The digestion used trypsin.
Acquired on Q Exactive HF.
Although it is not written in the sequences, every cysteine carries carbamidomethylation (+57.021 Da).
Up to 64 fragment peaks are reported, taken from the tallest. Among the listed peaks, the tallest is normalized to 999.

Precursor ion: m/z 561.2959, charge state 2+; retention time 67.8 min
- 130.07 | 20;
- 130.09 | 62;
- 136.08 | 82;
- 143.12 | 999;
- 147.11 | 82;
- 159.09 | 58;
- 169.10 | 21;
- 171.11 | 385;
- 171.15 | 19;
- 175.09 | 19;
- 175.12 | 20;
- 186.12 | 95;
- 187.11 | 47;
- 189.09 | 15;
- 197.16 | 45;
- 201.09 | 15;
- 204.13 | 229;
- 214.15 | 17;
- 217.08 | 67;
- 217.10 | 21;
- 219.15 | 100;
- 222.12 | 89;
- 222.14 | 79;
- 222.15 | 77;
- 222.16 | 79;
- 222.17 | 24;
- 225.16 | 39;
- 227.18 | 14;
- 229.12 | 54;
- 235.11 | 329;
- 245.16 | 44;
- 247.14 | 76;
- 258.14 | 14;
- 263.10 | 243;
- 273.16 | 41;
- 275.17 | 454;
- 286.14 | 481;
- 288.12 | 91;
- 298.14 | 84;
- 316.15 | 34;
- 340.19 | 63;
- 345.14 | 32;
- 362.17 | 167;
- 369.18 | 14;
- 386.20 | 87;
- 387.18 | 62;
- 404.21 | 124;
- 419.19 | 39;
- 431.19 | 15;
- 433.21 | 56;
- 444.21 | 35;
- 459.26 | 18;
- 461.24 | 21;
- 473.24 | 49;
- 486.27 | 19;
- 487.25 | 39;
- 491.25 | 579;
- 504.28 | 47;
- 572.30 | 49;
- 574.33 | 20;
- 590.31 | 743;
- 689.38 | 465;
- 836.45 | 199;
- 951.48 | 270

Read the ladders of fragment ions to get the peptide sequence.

Precursor m/z 561.2959 at 2+ works out to 1120.577 Da neutral mass.

The y series is read from the C-terminus and starts from water plus a proton (19.018):
y1 147.11: +128.09 = K
y2 204.13: +57.02 = G
y3 275.17: +71.04 = A
y4 404.21: +129.04 = E
y5 491.25: +87.04 = S
y6 590.31: +99.06 = V
y7 689.38: +99.07 = V
y8 836.45: +147.07 = F
y9 951.48: +115.03 = D
End of the y ladder to MH+: 170.10 = perhaps A + V, or G + L/I (order unknown)

b ladder, starting at 1.007 for a proton, read from the N-terminus:
b2 171.11: +170.10 = perhaps A + V, or G + L/I (order unknown)
b3 286.14: +115.03 = D
b4 433.21: +147.07 = F

These singly charged ions give only part of the sequence: [170.10 Da]DFVVSEAGK.

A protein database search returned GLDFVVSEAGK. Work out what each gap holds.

170.10 Da is GL, whose residues add up to 170.106.
The peptide's calculated mass is 1120.576 Da.

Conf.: 99%
Fragment assignments: y1-NH3 = 130.09, a2 = 143.12, y1 = 147.11, b2 = 171.11, y2-H2O = 186.12, y2-NH3 = 187.11, internal-SE-CO = 189.09, internal-EA = 201.09, y2 = 204.13, internal-SE = 217.08, internal-FV-CO = 219.15, internal-LD = 229.12, internal-DF-CO = 235.11, internal-FV = 247.14, a3 = 258.14, internal-DF = 263.10, y3 = 275.17, b3 = 286.14, internal-SEA = 288.12, internal-VSE-H2O = 298.14, internal-VSE = 316.15, internal-SEAG = 345.14, internal-DFV = 362.17, y4-H2O = 386.20, y4-NH3 = 387.18, y4 = 404.21, b4 = 433.21, internal-DFVV = 461.24, y5-H2O = 473.24, y5 = 491.25, y6-H2O = 572.30, y6 = 590.31, y7 = 689.38, y8 = 836.45, y9 = 951.48